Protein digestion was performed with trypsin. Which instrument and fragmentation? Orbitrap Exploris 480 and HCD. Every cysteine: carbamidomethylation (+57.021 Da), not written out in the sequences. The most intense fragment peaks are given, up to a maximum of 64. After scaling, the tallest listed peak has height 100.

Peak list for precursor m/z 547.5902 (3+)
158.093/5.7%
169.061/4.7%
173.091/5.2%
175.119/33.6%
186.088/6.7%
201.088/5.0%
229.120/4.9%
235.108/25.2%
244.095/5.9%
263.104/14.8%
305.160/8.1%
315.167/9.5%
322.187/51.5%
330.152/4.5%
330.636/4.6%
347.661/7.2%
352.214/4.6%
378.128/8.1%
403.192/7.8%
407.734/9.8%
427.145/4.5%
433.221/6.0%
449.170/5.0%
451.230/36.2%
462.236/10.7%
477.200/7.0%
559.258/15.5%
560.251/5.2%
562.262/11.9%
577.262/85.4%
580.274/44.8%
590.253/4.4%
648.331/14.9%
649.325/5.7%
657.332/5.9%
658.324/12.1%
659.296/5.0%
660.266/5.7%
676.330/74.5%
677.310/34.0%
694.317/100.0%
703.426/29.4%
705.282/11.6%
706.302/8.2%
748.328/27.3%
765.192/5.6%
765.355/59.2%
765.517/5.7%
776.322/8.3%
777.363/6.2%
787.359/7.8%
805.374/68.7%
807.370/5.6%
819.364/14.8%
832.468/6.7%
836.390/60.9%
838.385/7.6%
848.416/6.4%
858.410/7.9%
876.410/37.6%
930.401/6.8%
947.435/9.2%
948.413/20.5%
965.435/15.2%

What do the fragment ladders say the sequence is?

The neutral mass is 1639.749 Da for the 3+ precursor at m/z 547.5902.

Here is the y series, read from the C-terminus and starting from water plus a proton (19.018):
y1 175.119: +156.101 = R
y2 322.187: +147.068 = F
y3 451.230: +129.043 = E
y4 580.274: +129.044 = E
y5 694.317: +114.043 = N
y6 765.355: +71.038 = A
y7 836.390: +71.035 = A
y8 965.435: +129.045 = E
From the final y ion to the full peptide (MH+): 675.32 = an open gap

b series, N-terminal end first, starting from the mass of a proton (1.007):
b(n) 315.167: +314.160 = a gap that may be K + W (this step gives no order)
b(n) 462.236: +147.069 = F
b(n) 577.262: +115.026 = D
b(n) 676.330: +99.068 = V
b(n) 805.374: +129.044 = E
b(n) 876.410: +71.036 = A

These singly charged ions give only part of the sequence: [314.160]FDVEAANEEFR.

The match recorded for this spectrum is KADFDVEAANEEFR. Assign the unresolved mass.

KAD weighs 314.159, for the gap of 314.160.
Total: 1639.748 Da calculated, 1639.749 Da from the precursor.

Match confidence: 99%
Peak annotations: y(1)-NH3 = 158.093; int. EA-CO = 173.091; y(1) = 175.119; int. AN = 186.088; int. EA = 201.088; int. VE = 229.120; int. DF-CO = 235.108; int. NE = 244.095; int. DF = 263.104; y(2)-NH3 = 305.160; b(3) = 315.167; y(2) = 322.187; b(6)-NH3^2+ = 330.152; y(5)^2+ = 347.661; int. DFD = 378.128; b(7)^2+ = 403.192; y(3)-H2O = 433.221; int. ADFD = 449.170; y(3) = 451.230; b(4) = 462.236; int. DFDV = 477.200; y(4)-H2O = 562.262; b(5) = 577.262; y(4) = 580.274; a(6) = 648.331; b(6)-H2O = 658.324; b(6) = 676.330; y(5) = 694.317; y(6)-NH3 = 748.328; y(6) = 765.355; b(7)-H2O = 787.359; b(7) = 805.374; y(7)-NH3 = 819.364; y(7) = 836.390; a(8) = 848.416; b(8) = 876.410; y(8)-NH3 = 948.413; y(8) = 965.435